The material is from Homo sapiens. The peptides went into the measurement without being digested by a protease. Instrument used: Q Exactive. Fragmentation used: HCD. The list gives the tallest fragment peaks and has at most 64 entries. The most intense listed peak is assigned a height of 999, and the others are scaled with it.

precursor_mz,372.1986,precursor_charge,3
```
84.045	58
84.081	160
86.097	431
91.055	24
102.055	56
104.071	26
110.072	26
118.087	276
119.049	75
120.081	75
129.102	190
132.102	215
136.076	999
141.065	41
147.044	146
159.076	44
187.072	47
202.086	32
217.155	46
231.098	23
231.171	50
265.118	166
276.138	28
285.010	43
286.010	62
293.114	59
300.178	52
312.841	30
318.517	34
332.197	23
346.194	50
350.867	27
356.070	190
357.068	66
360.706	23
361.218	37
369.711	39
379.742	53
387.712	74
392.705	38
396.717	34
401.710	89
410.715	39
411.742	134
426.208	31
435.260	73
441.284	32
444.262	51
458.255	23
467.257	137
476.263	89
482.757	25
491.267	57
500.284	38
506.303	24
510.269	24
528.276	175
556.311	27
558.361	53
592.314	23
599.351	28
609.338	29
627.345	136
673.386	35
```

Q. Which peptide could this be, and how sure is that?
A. YETSKM(ox)KVL
P(correct): 99%

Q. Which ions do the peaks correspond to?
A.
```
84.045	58 [E-H2O immonium]
84.081	160 [K-NH3 immonium]
86.097	431 [L/I immonium]
91.055	24 [?]
102.055	56 [E immonium]
104.071	26 [?]
110.072	26 [?]
118.087	276 [?]
119.049	75 [?]
120.081	75 [?]
129.102	190 [?]
132.102	215 [y1]
136.076	999 [Y immonium]
141.065	41 [?]
147.044	146 [?]
159.076	44 [?]
187.072	47 [?]
202.086	32 [?]
217.155	46 [?]
231.098	23 [int ET]
231.171	50 [y2]
265.118	166 [a2]
276.138	28 [int KM(ox)]
285.010	43 [?]
286.010	62 [?]
293.114	59 [b2]
300.178	52 [?]
312.841	30 [?]
318.517	34 [?]
332.197	23 [?]
346.194	50 [?]
350.867	27 [parent-CH4SO^3]
356.070	190 [?]
357.068	66 [?]
360.706	23 [?]
361.218	37 [y6^2]
369.711	39 [?]
379.742	53 [y7-CH4SO^2]
387.712	74 [?]
392.705	38 [?]
396.717	34 [?]
401.710	89 [?]
410.715	39 [?]
411.742	134 [y7^2]
426.208	31 [?]
435.260	73 [?]
441.284	32 [?]
444.262	51 [y8-CH4SO^2]
458.255	23 [?]
467.257	137 [y8-H2O^2]
476.263	89 [y8^2]
482.757	25 [?]
491.267	57 [int SKM(ox)K]
500.284	38 [?]
506.303	24 [y4]
510.269	24 [?]
528.276	175 [?]
556.311	27 [?]
558.361	53 [?]
592.314	23 [?]
599.351	28 [?]
609.338	29 [?]
627.345	136 [?]
673.386	35 [?]
```

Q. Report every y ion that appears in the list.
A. y1, y2, y4, y6, y7 and y8.

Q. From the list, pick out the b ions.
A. b2.